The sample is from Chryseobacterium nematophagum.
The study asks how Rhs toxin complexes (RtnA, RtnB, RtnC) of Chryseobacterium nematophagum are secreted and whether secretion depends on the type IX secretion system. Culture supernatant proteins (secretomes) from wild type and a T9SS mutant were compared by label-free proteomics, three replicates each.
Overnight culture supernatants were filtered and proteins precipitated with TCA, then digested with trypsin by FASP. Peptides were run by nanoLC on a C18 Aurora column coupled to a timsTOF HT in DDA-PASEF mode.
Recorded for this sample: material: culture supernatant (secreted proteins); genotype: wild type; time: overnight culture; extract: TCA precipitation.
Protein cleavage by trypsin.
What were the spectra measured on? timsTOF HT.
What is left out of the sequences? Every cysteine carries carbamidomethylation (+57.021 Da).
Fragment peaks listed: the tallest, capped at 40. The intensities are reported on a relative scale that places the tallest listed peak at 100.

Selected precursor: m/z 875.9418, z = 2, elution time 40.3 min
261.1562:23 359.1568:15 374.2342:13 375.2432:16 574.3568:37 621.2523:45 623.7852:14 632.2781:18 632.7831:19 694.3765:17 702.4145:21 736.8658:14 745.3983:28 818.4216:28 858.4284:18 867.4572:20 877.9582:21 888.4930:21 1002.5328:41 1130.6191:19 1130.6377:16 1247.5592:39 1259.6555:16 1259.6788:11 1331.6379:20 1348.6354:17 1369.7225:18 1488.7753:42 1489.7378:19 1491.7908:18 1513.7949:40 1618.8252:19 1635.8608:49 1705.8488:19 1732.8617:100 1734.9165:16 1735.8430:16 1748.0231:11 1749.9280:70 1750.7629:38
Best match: DFTQEKNWQSLINK
Estimated probability: 0.99
Also possible: none found
Formula: C78H119N21O25 | Theoretical neutral mass: 1749.8686 Da | Order not shown by the fragments: N13-K14
Annotated peaks:
mz,ion
261.16,y2+
374.23,y3+
574.36,y5+
702.41,y6+
888.49,y7+
1002.53,y8+
1130.64,y9+
1259.68,y10+
694.38,y11++
1488.78,y12+
1635.86,y13+
818.42,y13++
621.25,b5+
632.78,b10++
1369.72,y11-H2O+
1618.83,y13-NH3+
623.79,b10-H2O++
736.87,b12-H2O++
359.16,internal-TQE